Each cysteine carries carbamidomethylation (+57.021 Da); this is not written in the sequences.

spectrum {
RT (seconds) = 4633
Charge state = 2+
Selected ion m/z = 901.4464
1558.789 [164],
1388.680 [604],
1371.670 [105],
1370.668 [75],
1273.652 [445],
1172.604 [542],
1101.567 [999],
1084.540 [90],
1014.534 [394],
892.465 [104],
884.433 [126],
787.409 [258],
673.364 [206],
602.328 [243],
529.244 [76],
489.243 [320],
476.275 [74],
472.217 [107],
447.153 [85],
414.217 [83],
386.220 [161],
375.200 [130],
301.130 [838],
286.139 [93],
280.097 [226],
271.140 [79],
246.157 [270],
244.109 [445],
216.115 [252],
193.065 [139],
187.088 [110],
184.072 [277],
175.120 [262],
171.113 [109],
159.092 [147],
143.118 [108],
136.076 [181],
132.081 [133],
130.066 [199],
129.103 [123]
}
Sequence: GWGLDTASLNNALNEAR
Confidence in the match: 99%
Modified residues: none
Elemental formula: C76H120N24O27
Monoisotopic mass: 1800.8755 Da
Mass error: +1.5 ppm
Share of listed intensity explained: 82%
Protein match: Nicotinanamine aminotransferase A (OsNAAT1, D7G750)
Protein's organism: Ectocarpus siliculosus
Order not shown by the fragments: G1-W2, L9-N10
Peak labels: 143.118 = int(GL-CO), 159.092 = immonium W, 171.113 = int(GL), 175.120 = y1, 216.115 = a2, 244.109 = b2, 246.157 = y2, 286.139 = int(GLD), 301.130 = b3, 375.200 = y3, 386.220 = a4, 414.217 = b4, 472.217 = y4-NH3, 489.243 = y4, 529.244 = b5, 602.328 = y5, 673.364 = y6, 787.409 = y7, 884.433 = y8-NH3, 1014.534 = y9, 1084.540 = y10-NH3, 1101.567 = y10, 1172.604 = y11, 1273.652 = y12, 1370.668 = y13-H2O, 1371.670 = y13-H2O iso1, 1388.680 = y13, 1558.789 = y15

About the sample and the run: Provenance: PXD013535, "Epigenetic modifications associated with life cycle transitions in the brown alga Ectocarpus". Derived from Ectocarpus siliculosus. Recorded for this sample: strain: Ec32; material: histones from isolated nuclei; extract: acid-extracted histones, SDS-PAGE gel band, protease digest. Digestion enzyme: trypsin. Measured on Q Exactive HF-X (HCD).